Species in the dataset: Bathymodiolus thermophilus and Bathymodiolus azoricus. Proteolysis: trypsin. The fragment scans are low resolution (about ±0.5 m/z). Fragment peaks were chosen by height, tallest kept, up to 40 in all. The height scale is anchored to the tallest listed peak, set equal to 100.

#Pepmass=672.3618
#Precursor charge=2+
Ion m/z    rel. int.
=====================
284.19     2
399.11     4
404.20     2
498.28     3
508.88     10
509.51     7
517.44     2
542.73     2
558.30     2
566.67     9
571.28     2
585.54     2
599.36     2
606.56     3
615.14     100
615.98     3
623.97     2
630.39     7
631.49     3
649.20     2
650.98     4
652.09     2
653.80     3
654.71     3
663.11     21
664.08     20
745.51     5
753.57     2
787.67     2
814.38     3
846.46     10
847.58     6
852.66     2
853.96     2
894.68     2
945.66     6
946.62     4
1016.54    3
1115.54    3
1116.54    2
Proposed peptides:
- DPDAVTDILTKR: 99%
Modifications: none
Theoretical neutral mass: 1342.7092 Da
Precursor error: -0.1 ppm
Explained intensity: 72%
Precursor neutral mass: 1342.709 Da
Residues whose order the peaks leave open: T10-R12
Fragment matches:
* 399.11 = b4
* 404.20 = y3
* 498.28 = b5
* 508.88 = y9(2+)
* 517.44 = y4
* 566.67 = y10(2+)
* 599.36 = b6
* 615.14 = y11(2+)
* 630.39 = y5
* 631.49 = y5 iso1
* 663.11 = parent-H2O(2+)
* 745.51 = y6
* 846.46 = y7
* 847.58 = y7 iso1
* 945.66 = y8
* 946.62 = y8 iso1
* 1016.54 = y9